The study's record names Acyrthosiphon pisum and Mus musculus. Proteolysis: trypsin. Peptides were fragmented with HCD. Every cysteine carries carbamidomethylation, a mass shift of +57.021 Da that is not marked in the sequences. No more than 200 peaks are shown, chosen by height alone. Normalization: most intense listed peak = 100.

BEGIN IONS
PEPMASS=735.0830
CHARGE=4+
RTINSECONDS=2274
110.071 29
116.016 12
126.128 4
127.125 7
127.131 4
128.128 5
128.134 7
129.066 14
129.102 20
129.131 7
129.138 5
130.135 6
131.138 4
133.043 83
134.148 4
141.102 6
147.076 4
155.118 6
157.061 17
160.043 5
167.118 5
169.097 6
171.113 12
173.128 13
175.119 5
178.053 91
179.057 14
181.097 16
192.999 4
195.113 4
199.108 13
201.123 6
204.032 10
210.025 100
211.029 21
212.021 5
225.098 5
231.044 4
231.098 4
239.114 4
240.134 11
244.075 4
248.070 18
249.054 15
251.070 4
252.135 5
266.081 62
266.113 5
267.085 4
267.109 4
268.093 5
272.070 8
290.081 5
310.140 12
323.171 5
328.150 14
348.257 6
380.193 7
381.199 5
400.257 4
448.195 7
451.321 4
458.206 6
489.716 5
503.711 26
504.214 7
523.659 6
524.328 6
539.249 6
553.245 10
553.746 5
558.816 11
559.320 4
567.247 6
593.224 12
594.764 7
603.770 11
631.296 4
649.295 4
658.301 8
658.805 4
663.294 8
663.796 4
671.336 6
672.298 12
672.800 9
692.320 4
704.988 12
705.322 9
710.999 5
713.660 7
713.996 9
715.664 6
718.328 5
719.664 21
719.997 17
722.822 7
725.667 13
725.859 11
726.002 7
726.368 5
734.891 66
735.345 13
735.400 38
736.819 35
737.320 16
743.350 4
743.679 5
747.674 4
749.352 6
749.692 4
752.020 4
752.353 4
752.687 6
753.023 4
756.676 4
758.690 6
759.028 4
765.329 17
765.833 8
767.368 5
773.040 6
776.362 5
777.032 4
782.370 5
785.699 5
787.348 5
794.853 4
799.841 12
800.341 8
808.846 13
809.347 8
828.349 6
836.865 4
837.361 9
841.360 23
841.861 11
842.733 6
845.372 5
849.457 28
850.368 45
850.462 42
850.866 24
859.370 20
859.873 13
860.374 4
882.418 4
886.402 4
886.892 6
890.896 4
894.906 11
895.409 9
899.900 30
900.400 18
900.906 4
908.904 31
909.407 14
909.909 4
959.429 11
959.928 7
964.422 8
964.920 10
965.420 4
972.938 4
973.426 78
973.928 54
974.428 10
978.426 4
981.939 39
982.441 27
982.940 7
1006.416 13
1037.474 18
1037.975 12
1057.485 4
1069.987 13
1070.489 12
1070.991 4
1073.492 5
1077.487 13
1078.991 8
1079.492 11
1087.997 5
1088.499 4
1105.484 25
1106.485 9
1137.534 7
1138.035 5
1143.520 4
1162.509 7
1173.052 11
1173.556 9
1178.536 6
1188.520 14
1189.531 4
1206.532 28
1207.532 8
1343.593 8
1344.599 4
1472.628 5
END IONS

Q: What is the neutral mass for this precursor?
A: Mass (neutral) 2936.303 Da, computed as (m/z − 1.00728) × 4.

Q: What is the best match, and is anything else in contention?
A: SHRSYSCQVTHEGSTVEKTVAPTECS - 0.99

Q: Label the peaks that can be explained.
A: imm. H 110.071, imm. C(cam) 133.043, internal-AP-CO 141.102, internal-AP 169.097, internal-VA 171.113, internal-VT-CO 173.128, internal-PT-H2O 181.097, internal-PT 199.108, internal-VT 201.123, b2 225.098, internal-TE 231.098, internal-TH 239.114, y2-H2O 248.070, y2 266.081, y2 isotope 267.085, internal-HE 267.109, internal-EC-H2O 272.070, internal-EC 290.081, internal-PTE-H2O 310.140, internal-PTE 328.150, internal-HRS 381.199, internal-KTVA 400.257, b8 2+ 503.711, b8 2+ isotope 504.214, b9 2+ 553.245, b9 2+ isotope 553.746, y5 593.224, b10-H2O 2+ 594.764, b10 2+ 603.770, b5 631.296, b11-H2O 2+ 663.294, b11-H2O 2+ isotope 663.796, b11 2+ 672.298, b11 2+ isotope 672.800, b6 718.328, b19 3+ 725.667, b19 3+ isotope 726.002, b12 2+ 736.819, b12 2+ isotope 737.320, b20 3+ 758.690, b20 3+ isotope 759.028, b13 2+ 765.329, b13 2+ isotope 765.833, b21 3+ 782.370, b14-H2O 2+ 799.841, b14-H2O 2+ isotope 800.341, b14 2+ 808.846, b14 2+ isotope 809.347, b15-H2O 2+ 850.368, b15-H2O 2+ isotope 850.866, b15 2+ 859.370, b15 2+ isotope 859.873, b15 2+ 2nd isotope 860.374, b16-H2O 2+ 899.900, b16-H2O 2+ isotope 900.400, b16-H2O 2+ 2nd isotope 900.906, b16 2+ 908.904, b16 2+ isotope 909.407, b16 2+ 2nd isotope 909.909, b17-H2O 2+ 964.422, b17-NH3 2+ 964.920, b17-NH3 2+ isotope 965.420, b17 2+ 973.426, b17 2+ isotope 973.928, b17 2+ 2nd isotope 974.428, a8 978.426, b8 1006.416, b18 2+ 1037.474, b18 2+ isotope 1037.975, a9 1077.487, b19-H2O 2+ 1078.991, b19-H2O 2+ isotope 1079.492, b19 2+ 1087.997, b19 2+ isotope 1088.499, b9 1105.484, b9 isotope 1106.485, b20 2+ 1137.534, b20 2+ isotope 1138.035, b21 2+ 1173.052, b21 2+ isotope 1173.556, a10 1178.536, b10-H2O 1188.520, b10-H2O isotope 1189.531, b10 1206.532, b10 isotope 1207.532, b11 1343.593, b11 isotope 1344.599, b12 1472.628

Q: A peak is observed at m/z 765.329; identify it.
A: The peak at m/z 765.329 belongs to b13 2+, i.e. the first 13 residues (SHRSYSCQVTHEG), charge 2+.

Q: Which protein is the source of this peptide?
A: IgL2 (IGLC2, A0A4E9FSP6, Mus musculus), residues 67 to 92.